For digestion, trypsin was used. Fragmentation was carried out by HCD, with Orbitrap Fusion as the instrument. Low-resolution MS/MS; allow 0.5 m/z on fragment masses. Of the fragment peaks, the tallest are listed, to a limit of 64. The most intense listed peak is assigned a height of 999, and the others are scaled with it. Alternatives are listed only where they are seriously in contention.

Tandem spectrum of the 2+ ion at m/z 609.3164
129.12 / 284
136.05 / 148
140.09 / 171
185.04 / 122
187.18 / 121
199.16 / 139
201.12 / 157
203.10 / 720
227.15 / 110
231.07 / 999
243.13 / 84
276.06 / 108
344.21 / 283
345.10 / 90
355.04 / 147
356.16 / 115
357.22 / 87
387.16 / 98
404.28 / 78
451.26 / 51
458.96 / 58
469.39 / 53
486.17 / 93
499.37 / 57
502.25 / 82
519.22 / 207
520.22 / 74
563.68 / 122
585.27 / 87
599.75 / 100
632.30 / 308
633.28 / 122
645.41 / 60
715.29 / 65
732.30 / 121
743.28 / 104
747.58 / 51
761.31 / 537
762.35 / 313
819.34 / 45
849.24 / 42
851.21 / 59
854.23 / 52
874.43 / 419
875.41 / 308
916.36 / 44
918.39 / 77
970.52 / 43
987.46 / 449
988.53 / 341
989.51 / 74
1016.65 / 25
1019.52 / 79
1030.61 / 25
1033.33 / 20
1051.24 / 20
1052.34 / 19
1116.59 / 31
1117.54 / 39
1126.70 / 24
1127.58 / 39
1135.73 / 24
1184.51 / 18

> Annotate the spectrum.
276.06 [y2], 519.22 [y4], 632.30 [y5], 761.31 [y6], 874.43 [y7], 987.46 [y8], 1116.59 [y9], 231.07 [b2], 344.21 [b3], 129.12 [y1-H2O], 387.16 [y3-H2O], 502.25 [y4-NH3], 743.28 [y6-H2O], 970.52 [y8-NH3], 203.10 [a2], 520.22 [y4 isotope], 633.28 [y5 isotope], 762.35 [y6 isotope], 988.53 [y8 isotope]

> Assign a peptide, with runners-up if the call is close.
TELLEINEEK [99%]

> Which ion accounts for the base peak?
The annotation at m/z 231.07 is b2, which stands for the first 2 residues (TE), charge 1+.

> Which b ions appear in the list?
b2 and b3.